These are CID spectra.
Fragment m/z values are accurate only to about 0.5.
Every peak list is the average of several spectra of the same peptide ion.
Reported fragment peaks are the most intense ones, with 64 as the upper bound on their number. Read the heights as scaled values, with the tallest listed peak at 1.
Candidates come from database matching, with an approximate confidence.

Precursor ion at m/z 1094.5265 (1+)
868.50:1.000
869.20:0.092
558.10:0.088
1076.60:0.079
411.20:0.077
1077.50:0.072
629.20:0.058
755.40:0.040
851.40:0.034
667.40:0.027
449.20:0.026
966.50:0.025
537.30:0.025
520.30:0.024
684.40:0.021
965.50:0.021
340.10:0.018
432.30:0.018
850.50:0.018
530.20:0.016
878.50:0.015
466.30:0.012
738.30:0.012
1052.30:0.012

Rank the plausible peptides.
1. Q[Gln->pyro-Glu]DIAFAYQR	secure, 99%

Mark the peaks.
- 537.30: y4
- 684.40: y5
- 755.40: y6
- 868.50: y7
- 411.20: b4
- 558.10: b5
- 1076.60: prec-18

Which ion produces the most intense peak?
m/z: 868.50 | Ion: y7 | Description: the last 7 residues (IAFAYQR), charge 1+

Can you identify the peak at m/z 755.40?
m/z 755.40 corresponds to y6, i.e. the last 6 residues (AFAYQR), charge 1+.

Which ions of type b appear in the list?
b4 and b5.